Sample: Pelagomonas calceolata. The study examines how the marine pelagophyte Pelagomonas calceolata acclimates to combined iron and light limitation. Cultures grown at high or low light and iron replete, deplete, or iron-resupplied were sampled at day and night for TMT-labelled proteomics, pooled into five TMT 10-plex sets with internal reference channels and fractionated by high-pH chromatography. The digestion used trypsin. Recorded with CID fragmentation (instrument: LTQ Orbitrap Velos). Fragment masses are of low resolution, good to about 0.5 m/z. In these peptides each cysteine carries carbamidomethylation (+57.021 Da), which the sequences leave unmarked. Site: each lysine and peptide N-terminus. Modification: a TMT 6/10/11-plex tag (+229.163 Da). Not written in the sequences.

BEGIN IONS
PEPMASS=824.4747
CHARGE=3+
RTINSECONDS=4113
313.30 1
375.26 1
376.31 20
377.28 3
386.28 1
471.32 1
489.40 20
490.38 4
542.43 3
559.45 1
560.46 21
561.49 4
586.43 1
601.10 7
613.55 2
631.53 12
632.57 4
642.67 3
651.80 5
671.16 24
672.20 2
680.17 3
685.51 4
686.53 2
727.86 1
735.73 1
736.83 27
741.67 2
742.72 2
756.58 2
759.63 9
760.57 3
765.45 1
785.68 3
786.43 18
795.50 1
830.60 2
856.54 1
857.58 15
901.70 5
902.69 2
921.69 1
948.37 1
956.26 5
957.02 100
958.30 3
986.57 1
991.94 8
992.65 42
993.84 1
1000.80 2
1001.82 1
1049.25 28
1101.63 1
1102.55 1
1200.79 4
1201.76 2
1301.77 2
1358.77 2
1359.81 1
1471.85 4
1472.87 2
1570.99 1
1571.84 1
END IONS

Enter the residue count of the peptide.
It has 21 residues.

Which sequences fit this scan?
LATAVADDDVTGIVAAQAAIK
Estimated confidence: very strong, 99%

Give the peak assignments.
376.31 [y_1+], 377.28 [y_1+ isotope], 489.40 [y_2+], 490.38 [y_2+ isotope], 542.43 [y_3-H2O+], 560.46 [y_3+], 561.49 [y_3+ isotope], 601.10 [b_10++], 631.53 [y_4+], 632.57 [y_4+ isotope], 671.16 [b_12-H2O++], 680.17 [b_12++], 685.51 [b_5+], 686.53 [b_5+ isotope], 736.83 [b_13++], 756.58 [b_6+], 759.63 [y_5+], 760.57 [y_5+ isotope], 786.43 [b_14++], 901.70 [y_7+], 902.69 [y_7+ isotope], 1000.80 [y_8+], 1001.82 [y_8+ isotope], 1101.63 [b_9+], 1102.55 [b_9+ isotope], 1200.79 [b_10+], 1201.76 [b_10+ isotope], 1301.77 [b_11+], 1358.77 [b_12+], 1359.81 [b_12+ isotope], 1471.85 [b_13+], 1472.87 [b_13+ isotope]